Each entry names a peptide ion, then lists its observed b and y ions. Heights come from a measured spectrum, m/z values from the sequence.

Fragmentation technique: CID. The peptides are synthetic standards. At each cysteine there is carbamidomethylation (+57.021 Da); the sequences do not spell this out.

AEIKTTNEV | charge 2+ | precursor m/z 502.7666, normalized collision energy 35
201.087 44 b2
247.129 4 y2
314.171 17 b3
361.172 9 y3
379.706 2 b7(2+)
402.727 8 y7(2+)
442.266 8 b4
444.227 100 b8(2+)
462.219 4 y4
467.248 2 y8(2+)
543.314 4 b5
563.267 15 y5
644.361 14 b6
691.362 34 y6
758.404 19 b7
804.446 64 y7
887.447 43 b8

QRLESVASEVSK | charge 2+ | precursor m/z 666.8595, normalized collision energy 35
234.145 29 y2
285.167 6 b2
333.213 29 y3
462.256 12 y4
500.757 12 b9(2+)
527.294 29 b4
549.288 24 y5
550.291 12 b10(2+)
593.807 12 b11(2+)
602.830 12 y11(2+)
614.326 6 b5
620.325 29 y6
713.394 24 b6
719.393 6 y7
784.431 41 b7
806.425 35 y8
871.463 18 b8
935.468 6 y9
1000.506 100 b9
1048.552 24 y10
1099.574 94 b10
1186.606 41 b11
1204.653 12 y11

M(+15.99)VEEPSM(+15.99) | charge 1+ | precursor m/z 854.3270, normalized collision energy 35
247.111 1 b2
253.085 6 y2
350.138 100 y3
376.154 3 b3
479.181 13 y4
505.196 29 b4
602.249 4 b5
608.223 11 y5
689.281 8 b6
707.292 1 y6

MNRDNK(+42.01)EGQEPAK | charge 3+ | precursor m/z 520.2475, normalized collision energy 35
218.150 1 y2
246.091 2 b2
315.203 26 y3
316.134 5 b5(2+)
379.688 2 y7(2+)
401.187 46 b6(2+)
402.192 6 b3
444.245 13 y4
464.740 16 y8(2+)
465.709 45 b7(2+)
494.219 6 b8(2+)
558.249 6 b9(2+)
572.304 8 y5
579.275 2 y10(2+)
622.770 16 b10(2+)
629.325 100 y6
631.262 20 b5
657.326 19 y11(2+)
671.296 3 b11(2+)
706.815 15 b12(2+)
714.347 49 y12(2+)
758.368 62 y7
801.367 8 b6
928.473 1 y8
930.410 3 b7

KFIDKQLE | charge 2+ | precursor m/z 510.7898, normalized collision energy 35
148.060 5 y1
259.153 9 y4(2+)
261.145 22 y2
276.171 12 b2
316.666 1 y5(2+)
373.208 7 y6(2+)
380.721 3 b6(2+)
389.255 26 b3
437.263 69 b7(2+)
446.742 5 y7(2+)
504.282 25 b4
517.298 16 y4
632.377 59 b5
745.409 89 y6
760.435 20 b6
873.519 10 b7
892.477 100 y7

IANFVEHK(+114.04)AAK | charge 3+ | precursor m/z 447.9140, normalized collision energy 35
185.128 7 b2
299.171 1 b3
334.696 2 y5(2+)
522.285 9 y8(2+)
531.325 1 y4
579.307 100 y9(2+)
614.825 73 y10(2+)

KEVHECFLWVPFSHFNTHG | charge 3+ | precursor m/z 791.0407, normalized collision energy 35
258.145 1 b2
314.146 1 y3
356.662 1 y6(2+)
357.213 2 b3
400.178 3 y7(2+)
428.189 2 y4
465.711 2 b7(2+)
473.712 3 y8(2+)
494.272 3 b4
522.253 67 b8(2+)
571.773 14 y10(2+)
575.257 7 y5
615.292 46 b9(2+)
623.315 4 b5
664.826 84 b10(2+)
712.316 7 y6
713.353 7 b11(2+)
721.354 2 y12(2+)
783.345 8 b6
799.348 6 y7
830.403 4 b13(2+)
874.904 2 y14(2+)
898.932 2 b14(2+)
930.414 4 b7
939.425 3 y15(2+)
946.417 4 y8
972.467 6 b15(2+)
1007.954 3 y16(2+)
1029.488 4 b16(2+)
1043.469 100 y9
1057.489 8 y17(2+)
1080.012 6 b17(2+)
1122.010 6 y18(2+)
1142.538 7 y10
1229.577 7 b9
1328.617 25 y11

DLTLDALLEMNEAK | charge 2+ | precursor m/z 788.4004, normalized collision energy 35
229.118 1 b2
330.166 12 b3
347.193 6 y3
443.250 6 b4
461.235 33 y4
474.247 4 y8(2+)
509.766 1 y9(2+)
558.277 7 b5
592.276 53 y5
623.821 5 y11(2+)
629.314 14 b6
674.345 12 y12(2+)
721.319 100 y6
730.887 4 y13(2+)
742.398 47 b7
834.403 68 y7
855.482 59 b8
947.487 34 y8
984.525 33 b9
1018.524 19 y9
1115.565 34 b10
1133.551 30 y10
1229.608 11 b11
1246.635 11 y11
1347.682 4 y12
1358.651 14 b12
1429.688 13 b13

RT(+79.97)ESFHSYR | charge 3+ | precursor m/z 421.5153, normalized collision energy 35
169.565 5 b2(2+)
175.119 18 y1
213.111 2 y3(2+)
234.086 3 b3(2+)
277.602 3 b4(2+)
281.640 100 y4(2+)
338.122 69 b2
351.136 7 b5(2+)
355.174 19 y5(2+)
398.690 55 y6(2+)
425.214 49 y3
463.212 15 y7(2+)
467.165 3 b3
544.714 16 b8(2+)
554.197 19 b4
562.273 42 y4
701.265 12 b5
709.342 2 y5

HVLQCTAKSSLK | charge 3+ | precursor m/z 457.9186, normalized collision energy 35
130.602 1 y2(2+)
147.113 5 y1
217.634 1 y4(2+)
237.135 24 b2
239.642 2 b4(2+)
317.200 2 y6(2+)
347.229 2 y3
350.219 4 b3
367.724 4 y7(2+)
405.700 12 b7(2+)
434.261 10 y4
447.739 8 y8(2+)
478.277 10 b4
511.769 4 y9(2+)
513.263 2 b9(2+)
556.779 7 b10(2+)
562.356 14 y5
568.311 100 y10(2+)
613.322 13 b11(2+)
617.845 46 y11(2+)
633.393 10 y6
638.308 4 b5
734.441 6 y7
739.356 2 b6
810.393 12 b7
894.471 6 y8

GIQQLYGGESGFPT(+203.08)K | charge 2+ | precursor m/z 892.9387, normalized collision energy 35
299.171 2 b3
427.230 2 b4
540.314 21 b5
541.754 6 y9(2+)
548.293 28 y3
695.361 3 y4
703.377 22 b6
743.857 2 y12(2+)
752.383 4 y5
760.399 10 b7
807.886 5 y13(2+)
817.420 4 b8
839.415 7 y6
864.428 1 y14(2+)
946.463 11 b9
968.457 2 y7
1025.479 6 y8
1033.495 8 b10
1082.500 12 y9
1090.516 8 b11
1237.585 100 b12
1245.563 12 y10
1334.638 2 b13
1358.647 1 y11
1638.765 2 b14

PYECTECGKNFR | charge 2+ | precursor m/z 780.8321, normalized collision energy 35
261.123 29 b2
322.187 20 y2
390.166 62 b3
391.192 16 y6(2+)
436.230 64 y3
455.714 7 y7(2+)
506.237 11 y8(2+)
550.197 36 b4
563.221 11 b9(2+)
564.325 24 y4
586.253 51 y9(2+)
620.242 4 b10(2+)
621.347 56 y5
651.244 100 b5
693.776 9 b11(2+)
732.306 84 y11(2+)
910.420 64 y7
940.318 13 b7
997.339 7 b8
1011.468 76 y8
1125.434 27 b9
1171.498 69 y9
1239.477 7 b10
1300.541 64 y10
1386.545 24 b11
1463.604 13 y11

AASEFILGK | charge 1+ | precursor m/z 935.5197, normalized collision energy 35
317.218 42 y3
359.156 4 b4
430.302 33 y4
506.225 43 b5
577.371 58 y5
619.309 100 b6
706.413 17 y6
732.393 53 b7
789.414 23 b8
793.445 34 y7
864.483 4 y8

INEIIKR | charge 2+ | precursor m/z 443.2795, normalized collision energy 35
175.119 19 y1
228.134 28 b2
303.214 20 y2
329.716 12 y5(2+)
356.224 2 b6(2+)
357.177 31 b3
386.737 100 y6(2+)
416.298 52 y3
470.261 13 b4
529.382 58 y4
583.345 7 b5
658.425 75 y5
711.440 4 b6
772.468 26 y6